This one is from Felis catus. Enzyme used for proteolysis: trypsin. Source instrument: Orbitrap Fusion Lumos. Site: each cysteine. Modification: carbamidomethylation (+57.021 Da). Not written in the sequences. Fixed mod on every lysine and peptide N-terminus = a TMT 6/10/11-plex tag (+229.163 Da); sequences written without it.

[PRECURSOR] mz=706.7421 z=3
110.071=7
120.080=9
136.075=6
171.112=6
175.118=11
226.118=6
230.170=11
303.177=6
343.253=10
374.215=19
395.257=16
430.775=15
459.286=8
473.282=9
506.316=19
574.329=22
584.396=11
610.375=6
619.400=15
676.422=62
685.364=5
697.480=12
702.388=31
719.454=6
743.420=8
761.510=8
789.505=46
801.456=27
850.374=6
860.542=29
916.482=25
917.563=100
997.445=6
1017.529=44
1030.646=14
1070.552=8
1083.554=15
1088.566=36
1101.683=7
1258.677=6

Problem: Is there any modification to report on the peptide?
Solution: No reportable modification.

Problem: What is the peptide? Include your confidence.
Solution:
1. LYIGLAGLATDVQTVAQR | confident, 99%

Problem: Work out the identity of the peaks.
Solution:
ion	m/z
Imm-Y	136.075
internal IG	171.112
y(1)	175.118
tag ion	230.170
y(2)	303.177
b(1)	343.253
y(3)	374.215
y(4)	473.282
b(2)	506.316
y(5)	574.329
b(3)	619.400
b(4)	676.422
y(6)-NH3	685.364
y(6)	702.388
a(5)	761.510
b(5)	789.505
y(7)	801.456
b(6)	860.542
y(8)	916.482
b(7)	917.563
y(9)	1017.529
b(8)	1030.646
y(10)-H2O	1070.552
y(10)	1088.566
b(9)	1101.683
y(12)	1258.677

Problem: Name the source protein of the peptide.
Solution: Proteasome subunit beta (PSMB3, A0ABI7YQX7), residues 49 to 66.

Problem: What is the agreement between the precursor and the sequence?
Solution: The error is -0.1 ppm, given a calculated m/z of 706.7422.

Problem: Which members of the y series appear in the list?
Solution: y1, y2, y3, y4, y5, y6, y7, y8, y9, y10 and y12.